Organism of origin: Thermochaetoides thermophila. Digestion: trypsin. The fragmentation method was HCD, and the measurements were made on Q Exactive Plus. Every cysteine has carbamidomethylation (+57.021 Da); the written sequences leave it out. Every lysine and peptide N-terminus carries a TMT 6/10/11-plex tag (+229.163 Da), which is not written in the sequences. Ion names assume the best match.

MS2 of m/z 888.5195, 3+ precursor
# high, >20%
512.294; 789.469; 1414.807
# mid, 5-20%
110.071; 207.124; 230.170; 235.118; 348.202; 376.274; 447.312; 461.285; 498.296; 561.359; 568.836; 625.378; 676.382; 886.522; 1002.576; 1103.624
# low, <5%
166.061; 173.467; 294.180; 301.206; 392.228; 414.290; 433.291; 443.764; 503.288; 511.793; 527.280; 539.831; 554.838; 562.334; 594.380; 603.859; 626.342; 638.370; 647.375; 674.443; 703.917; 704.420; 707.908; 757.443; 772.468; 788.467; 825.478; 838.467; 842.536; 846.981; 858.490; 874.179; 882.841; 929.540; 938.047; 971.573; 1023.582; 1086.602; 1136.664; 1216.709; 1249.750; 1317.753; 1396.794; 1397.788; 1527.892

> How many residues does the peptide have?
Residue count: 20.

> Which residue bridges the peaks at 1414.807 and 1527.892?
The gap amounts to 113.085; the matching residue is leucine or isoleucine (L/I) at residue mass 113.084.

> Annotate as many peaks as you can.
m/z 376.27: y1
m/z 447.31: y2
m/z 562.33: y3
m/z 676.38: y4
m/z 1002.58: y7
m/z 1103.62: y8
m/z 1216.71: y9
m/z 1317.75: y10
m/z 1414.81: y11
m/z 707.91: y11(2+)
m/z 1527.89: y12
m/z 301.21: b1
m/z 414.29: b2
m/z 561.36: b3
m/z 674.44: b4
m/z 789.47: b5
m/z 886.52: b6
m/z 1023.58: b7
m/z 512.29: b7(2+)
m/z 1136.66: b8
m/z 568.84: b8(2+)
m/z 1249.75: b9
m/z 625.38: b9(2+)
m/z 938.05: b15(2+)
m/z 1086.60: y8-NH3
m/z 1396.79: y11-H2O
m/z 1397.79: y11-NH3
m/z 503.29: b7-H2O(2+)
m/z 929.54: b15-NH3(2+)
m/z 882.84: parent-NH3(3+)
m/z 207.12: int(PH-CO)
m/z 235.12: int(PH)
m/z 348.20: int(PHL)
m/z 461.29: int(PHLL)
m/z 527.28: int(PTLTN)
m/z 110.07: imm. H
m/z 230.17: tag ion

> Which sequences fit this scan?
AIFLDPHLLPTLTNVLNDAK (prob. 99%)